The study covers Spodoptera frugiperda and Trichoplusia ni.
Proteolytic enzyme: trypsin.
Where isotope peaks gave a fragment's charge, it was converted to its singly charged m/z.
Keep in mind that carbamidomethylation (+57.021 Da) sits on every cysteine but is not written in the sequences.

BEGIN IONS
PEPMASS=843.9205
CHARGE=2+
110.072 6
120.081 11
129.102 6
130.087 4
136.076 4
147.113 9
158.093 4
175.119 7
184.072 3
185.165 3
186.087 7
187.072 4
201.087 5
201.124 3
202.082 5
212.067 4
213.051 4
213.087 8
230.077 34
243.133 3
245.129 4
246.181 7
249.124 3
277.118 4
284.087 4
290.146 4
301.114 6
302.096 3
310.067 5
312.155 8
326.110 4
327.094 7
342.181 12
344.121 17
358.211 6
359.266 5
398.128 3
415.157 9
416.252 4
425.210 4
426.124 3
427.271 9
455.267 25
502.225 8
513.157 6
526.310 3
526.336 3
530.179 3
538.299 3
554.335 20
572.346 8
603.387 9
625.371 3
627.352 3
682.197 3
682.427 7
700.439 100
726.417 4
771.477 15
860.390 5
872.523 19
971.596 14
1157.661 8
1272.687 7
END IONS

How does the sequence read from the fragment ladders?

Precursor m/z 843.9205, charge 2+, neutral mass 1685.826 Da.

y ions in order from the C-terminus, measured from water plus a proton (19.018):
y1 147.113: +128.095 = K
y2 246.181: +99.068 = V
y3 359.266: +113.085 = L/I
y5 603.387: +244.121 = a gap (could be F + P, or L/I + M, in either order)
y6 700.439: +97.052 = P
y7 771.477: +71.038 = A
y8 872.523: +101.046 = T
y9 971.596: +99.073 = V
y? 1157.661: +186.065 = a gap (could be W, or A + D, or E + G, in either order)
y? 1272.687: +115.026 = D
Between the last y ion and the whole peptide (MH+): 414.15 = a gap, left open

For the b series, read from the N-terminus and start from a proton (1.007):
b2 230.077: +229.070 = a gap (could be D + N, in either order)
b3 344.121: +114.044 = N
b4 415.157: +71.036 = A
b5 530.179: +115.022 = D

Putting the steps together: [229.070 Da]NAD[186.065 Da]VTAP[244.121 Da]LVK. This is not a full sequence. L stands for leucine or isoleucine, which have the same mass.

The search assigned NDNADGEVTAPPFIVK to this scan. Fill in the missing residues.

229.070 = ND (calculated 229.070)
186.065 = GE (calculated 186.064)
244.121 = PF (calculated 244.121)
The whole peptide comes to 1685.826 Da, against 1685.826 measured.

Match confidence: near certain
Fragment ions: y6 (700.439); b2 (230.077); internal PPFI (455.267); internal PPFIV (554.335); y8 (872.523); b3 (344.121); y7 (771.477); y9 (971.596); internal PPF (342.181); F immonium (120.081); y1 (147.113); y5 (603.387); b4 (415.157); y11 (1157.661); internal NA (186.087); b3-NH3 (327.094); y2 (246.181); y12 (1272.687); y1-H2O (129.102); internal PFI (358.211); b5-NH3 (513.157); internal DNA (301.114); a2 (202.082); y3 (359.266); internal NA-CO (158.093); b3-H2O (326.110); y1-NH3 (130.087); internal PF (245.129); b2-NH3 (213.051); b2-H2O (212.067); internal DGE-H2O (284.087); internal AD (187.072); internal DGE (302.096); b4-NH3 (398.128); b5 (530.179); internal VT (201.124)